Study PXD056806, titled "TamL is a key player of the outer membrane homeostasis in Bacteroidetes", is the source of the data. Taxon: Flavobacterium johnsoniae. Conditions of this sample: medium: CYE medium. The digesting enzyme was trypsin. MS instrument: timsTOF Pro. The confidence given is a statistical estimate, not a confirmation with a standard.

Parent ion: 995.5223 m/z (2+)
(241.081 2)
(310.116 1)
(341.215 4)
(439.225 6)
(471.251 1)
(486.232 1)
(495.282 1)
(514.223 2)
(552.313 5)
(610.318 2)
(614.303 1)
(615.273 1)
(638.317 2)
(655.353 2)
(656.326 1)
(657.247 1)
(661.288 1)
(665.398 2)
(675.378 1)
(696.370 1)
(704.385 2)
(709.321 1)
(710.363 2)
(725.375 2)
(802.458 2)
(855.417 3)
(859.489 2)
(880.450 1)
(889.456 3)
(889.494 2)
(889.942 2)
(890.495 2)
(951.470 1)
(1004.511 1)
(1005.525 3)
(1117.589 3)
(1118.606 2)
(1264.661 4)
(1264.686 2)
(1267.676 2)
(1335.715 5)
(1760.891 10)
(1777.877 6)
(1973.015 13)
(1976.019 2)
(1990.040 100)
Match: VIQENAAFLDSHIIYTR, 0.99
Bond coverage: 11 of 16
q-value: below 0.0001
Precursor neutral mass: 1989.030 Da
Labelled peaks: 341.215 (b3), 439.225 (y3), 552.313 (y4), 638.317 (b6-NH3), 655.353 (b6), 665.398 (y5), 802.458 (y6), 880.450 (y15-H2O 2+), 889.456 (y15 2+), 889.494 (y7), 1004.511 (y8), 1117.589 (y9), 1264.661 (y10), 1335.715 (y11), 1760.891 (y15-NH3), 1777.877 (y15), 1990.040 (precursor)